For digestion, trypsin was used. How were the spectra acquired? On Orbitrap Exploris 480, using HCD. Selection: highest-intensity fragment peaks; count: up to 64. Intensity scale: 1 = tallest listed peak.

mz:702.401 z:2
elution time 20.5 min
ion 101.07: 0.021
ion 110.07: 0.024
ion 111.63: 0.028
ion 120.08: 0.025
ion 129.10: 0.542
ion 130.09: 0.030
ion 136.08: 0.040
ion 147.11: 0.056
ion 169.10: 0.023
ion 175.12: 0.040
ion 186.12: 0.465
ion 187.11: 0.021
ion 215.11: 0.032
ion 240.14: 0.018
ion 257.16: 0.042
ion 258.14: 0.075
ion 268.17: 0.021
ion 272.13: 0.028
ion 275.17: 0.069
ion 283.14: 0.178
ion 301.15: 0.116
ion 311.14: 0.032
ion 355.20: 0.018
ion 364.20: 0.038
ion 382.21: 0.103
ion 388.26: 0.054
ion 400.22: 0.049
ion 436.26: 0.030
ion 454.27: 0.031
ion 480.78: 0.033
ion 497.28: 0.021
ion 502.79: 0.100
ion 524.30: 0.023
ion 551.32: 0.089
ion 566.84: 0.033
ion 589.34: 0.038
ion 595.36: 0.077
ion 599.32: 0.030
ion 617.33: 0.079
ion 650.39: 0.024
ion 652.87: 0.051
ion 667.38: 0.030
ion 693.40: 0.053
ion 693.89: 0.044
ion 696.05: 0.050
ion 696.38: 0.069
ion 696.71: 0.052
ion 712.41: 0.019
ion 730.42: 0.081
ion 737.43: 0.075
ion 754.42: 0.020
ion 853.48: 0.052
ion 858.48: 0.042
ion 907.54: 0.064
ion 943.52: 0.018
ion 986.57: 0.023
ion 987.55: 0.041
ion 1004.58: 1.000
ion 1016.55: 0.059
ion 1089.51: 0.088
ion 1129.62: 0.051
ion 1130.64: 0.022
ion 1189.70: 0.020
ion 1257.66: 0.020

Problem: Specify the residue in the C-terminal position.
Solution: The residue is lysine (K).

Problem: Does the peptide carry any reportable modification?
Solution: Nope.

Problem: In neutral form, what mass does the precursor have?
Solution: 1402.787 Da, which is the difference m/z − 1.00728 multiplied by 2.

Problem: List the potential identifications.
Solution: VDGKPGLSVYIQK (confident)

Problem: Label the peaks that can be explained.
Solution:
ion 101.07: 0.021 imm. Q
ion 110.07: 0.024 ?
ion 111.63: 0.028 ?
ion 120.08: 0.025 ?
ion 129.10: 0.542 y1-H2O
ion 130.09: 0.030 y1-NH3
ion 136.08: 0.040 imm. Y
ion 147.11: 0.056 y1
ion 169.10: 0.023 ?
ion 175.12: 0.040 ?
ion 186.12: 0.465 GK internal
ion 187.11: 0.021 a2
ion 215.11: 0.032 b2
ion 240.14: 0.018 ?
ion 257.16: 0.042 y2-H2O
ion 258.14: 0.075 y2-NH3
ion 268.17: 0.021 PGL internal
ion 272.13: 0.028 b3
ion 275.17: 0.069 y2
ion 283.14: 0.178 ?
ion 301.15: 0.116 DGK internal
ion 311.14: 0.032 ?
ion 355.20: 0.018 PGLS internal
ion 364.20: 0.038 ?
ion 382.21: 0.103 b4-H2O
ion 388.26: 0.054 y3
ion 400.22: 0.049 b4
ion 436.26: 0.030 ?
ion 454.27: 0.031 y8^2
ion 480.78: 0.033 ?
ion 497.28: 0.021 b5
ion 502.79: 0.100 y9^2
ion 524.30: 0.023 ?
ion 551.32: 0.089 y4
ion 566.84: 0.033 y10^2
ion 589.34: 0.038 ?
ion 595.36: 0.077 y11^2
ion 599.32: 0.030 ?
ion 617.33: 0.079 PGLSVY internal
ion 650.39: 0.024 y5
ion 652.87: 0.051 y12^2
ion 667.38: 0.030 b7
ion 693.40: 0.053 precursor-H2O^2
ion 693.89: 0.044 precursor-NH3^2
ion 696.05: 0.050 ?
ion 696.38: 0.069 ?
ion 696.71: 0.052 ?
ion 712.41: 0.019 ?
ion 730.42: 0.081 ?
ion 737.43: 0.075 y6
ion 754.42: 0.020 b8
ion 853.48: 0.052 b9
ion 858.48: 0.042 ?
ion 907.54: 0.064 y8
ion 943.52: 0.018 ?
ion 986.57: 0.023 y9-H2O
ion 987.55: 0.041 y9-NH3
ion 1004.58: 1.000 y9
ion 1016.55: 0.059 b10
ion 1089.51: 0.088 ?
ion 1129.62: 0.051 b11
ion 1130.64: 0.022 ?
ion 1189.70: 0.020 y11
ion 1257.66: 0.020 ?

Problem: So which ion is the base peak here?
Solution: m/z: 1004.58 | Ion: y9 | Description: the last 9 residues (PGLSVYIQK), charge 1+

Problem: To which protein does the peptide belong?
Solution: Hydrophobic/amphiphilic exporter-1, HAE1 family (SAMN02745219_02166, A0A1M6I0K6, Desulfofundulus thermosubterraneus), residues 272 to 284.

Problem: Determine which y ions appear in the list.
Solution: y1, y2, y3, y4, y5, y6, y8, y9, y10, y11 and y12.

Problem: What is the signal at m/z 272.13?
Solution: The peak at m/z 272.13 belongs to b3, i.e. the first 3 residues (VDG), charge 1+.